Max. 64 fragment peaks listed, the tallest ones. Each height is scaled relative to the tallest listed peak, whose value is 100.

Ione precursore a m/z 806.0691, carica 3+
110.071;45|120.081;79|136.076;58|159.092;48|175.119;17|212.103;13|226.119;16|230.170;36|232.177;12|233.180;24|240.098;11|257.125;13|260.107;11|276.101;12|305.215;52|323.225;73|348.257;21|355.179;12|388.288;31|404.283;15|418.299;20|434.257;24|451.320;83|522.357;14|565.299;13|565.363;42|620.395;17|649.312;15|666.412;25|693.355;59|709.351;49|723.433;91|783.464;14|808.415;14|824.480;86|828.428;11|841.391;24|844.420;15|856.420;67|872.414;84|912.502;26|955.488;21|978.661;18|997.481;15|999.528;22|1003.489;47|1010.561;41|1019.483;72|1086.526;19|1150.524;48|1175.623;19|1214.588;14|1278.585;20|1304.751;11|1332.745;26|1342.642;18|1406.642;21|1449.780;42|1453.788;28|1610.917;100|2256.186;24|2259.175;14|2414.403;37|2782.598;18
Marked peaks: 451.320 y1, 565.363 y2, 666.412 y3, 723.433 y4, 824.480 y5, 1010.561 y6, 434.257 b1, 565.299 b2, 693.355 b3, 856.420 b4, 1003.489 b5, 1150.524 b6, 1278.585 b7, 1406.642 b8, 1086.526 b6-CH4SO, 1214.588 b7-CH4SO, 1342.642 b8-CH4SO, 828.428 a4, 257.125 int. QQ, 260.107 int. MQ, 276.101 int. M[+15.9949]Q, 120.081 immonium F, 136.076 immonium Y, 159.092 immonium W, 305.215 cleaved tag
Candidate peptides:
- [+304.2071]-EMQYFM[+15.9949]QQWTGTNK[+304.2071]: 60%
- [+304.2071]-EM[+15.9949]QYFMQQWTGTNK[+304.2071]: 40%
The doubt is over which residue is modified.
Observed mass: 2415.185 Da

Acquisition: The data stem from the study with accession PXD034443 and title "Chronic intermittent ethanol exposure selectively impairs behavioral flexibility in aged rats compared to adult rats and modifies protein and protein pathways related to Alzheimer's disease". The sample was sourced from Rattus norvegicus. Experimental condition: material: hippocampus; time: aged (70 weeks old at start); tmt mix: ethanol gavage and water gavage rats; fraction: 14. Digestion of the proteins employed trypsin. Instrument used: Q Exactive HF.